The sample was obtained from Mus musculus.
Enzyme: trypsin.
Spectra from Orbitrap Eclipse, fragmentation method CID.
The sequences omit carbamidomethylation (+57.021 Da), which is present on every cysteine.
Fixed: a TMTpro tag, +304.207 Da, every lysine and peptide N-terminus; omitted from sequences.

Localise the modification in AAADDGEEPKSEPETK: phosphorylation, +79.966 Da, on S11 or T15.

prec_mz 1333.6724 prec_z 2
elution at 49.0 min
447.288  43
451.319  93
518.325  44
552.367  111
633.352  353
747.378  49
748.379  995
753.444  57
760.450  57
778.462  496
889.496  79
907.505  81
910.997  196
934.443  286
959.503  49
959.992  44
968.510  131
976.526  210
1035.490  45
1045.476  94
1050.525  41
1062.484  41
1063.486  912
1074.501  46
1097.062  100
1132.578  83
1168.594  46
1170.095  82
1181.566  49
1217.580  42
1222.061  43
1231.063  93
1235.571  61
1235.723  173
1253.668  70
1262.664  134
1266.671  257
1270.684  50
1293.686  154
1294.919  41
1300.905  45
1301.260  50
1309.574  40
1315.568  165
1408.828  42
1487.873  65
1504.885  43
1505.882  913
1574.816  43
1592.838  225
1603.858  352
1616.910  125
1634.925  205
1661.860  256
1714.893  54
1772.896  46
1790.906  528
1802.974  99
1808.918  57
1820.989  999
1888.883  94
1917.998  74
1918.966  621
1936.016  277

On the basis of y2+ at 552.367, y4+ at 778.462 and b12+ at 1888.883, the site that fits is S11, not T15. The site is S11, that is, AAADDGEEPKS(ph)EPETK.

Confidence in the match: 0.99
Peak assignments: 1820.989 y11-H3PO4+, 748.379 b5+, 1505.882 y8-H3PO4+, 1063.486 b8+, 1918.966 y11+, 1790.906 b12-H3PO4+, 778.462 y4+, 633.352 b4+, 1603.858 y8+, 934.443 b7+, 1936.016 y12-H3PO4+, 1661.860 b11-H3PO4+, 1592.838 b10+, 976.526 y6-H3PO4+, 1634.925 y9-H3PO4+, 910.997 y11-H3PO4++, 968.510 y12-H3PO4++, 552.367 y2+, 1097.062 y15-H3PO4++, 1888.883 b12+, 1045.476 b8-H2O+, 451.319 y1+, 907.505 y5+, 889.496 y5-H2O+, 760.450 y4-H2O+, 753.444 y8-H3PO4++, 1714.893 y9-H2O+, 1074.501 y6+, 1035.490 a8+, 959.992 y11++, 518.325 b3+, 1574.816 b10-H2O+, 447.288 b2+, 1408.828 y7-H3PO4+